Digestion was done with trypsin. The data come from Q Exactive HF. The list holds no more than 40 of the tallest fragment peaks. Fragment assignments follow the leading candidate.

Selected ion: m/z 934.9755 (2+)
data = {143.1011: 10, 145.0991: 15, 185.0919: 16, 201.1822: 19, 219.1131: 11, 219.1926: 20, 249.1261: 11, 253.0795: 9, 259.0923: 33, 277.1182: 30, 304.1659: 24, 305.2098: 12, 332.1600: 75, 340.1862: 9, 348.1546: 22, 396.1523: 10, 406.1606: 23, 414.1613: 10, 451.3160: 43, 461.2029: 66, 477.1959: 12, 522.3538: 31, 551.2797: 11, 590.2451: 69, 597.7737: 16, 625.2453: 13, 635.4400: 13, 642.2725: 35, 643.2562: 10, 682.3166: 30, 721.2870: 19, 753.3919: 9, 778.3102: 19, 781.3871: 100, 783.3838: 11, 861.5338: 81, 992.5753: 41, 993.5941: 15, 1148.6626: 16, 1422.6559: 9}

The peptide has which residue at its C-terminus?
Lysine (K).

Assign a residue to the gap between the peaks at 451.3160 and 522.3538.
The residue matching the gap of 71.0378 is alanine (A), residue mass 71.0371.

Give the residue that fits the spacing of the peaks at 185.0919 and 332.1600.
Observed difference: 147.0681. Matching residue: phenylalanine (F). Residue mass: 147.0684.

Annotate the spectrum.
ion	m/z
b2	185.0919
AF internal	219.1131
EE internal	259.0923
FE internal	277.1182
a3	304.1659
whole tag	305.2098
b3	332.1600
PEI internal	340.1862
AFE internal	348.1546
FEE internal	406.1606
y1	451.3160
b4	461.2029
AFEE internal	477.1959
y2	522.3538
b5	590.2451
y3	635.4400
b6	721.2870
b7	778.3102
y5	861.5338
y6	992.5753
y8	1148.6626

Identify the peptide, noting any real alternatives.
[Acetyl]-AAFEEMGVMPEIAK[iTRAQ8plex] [firm]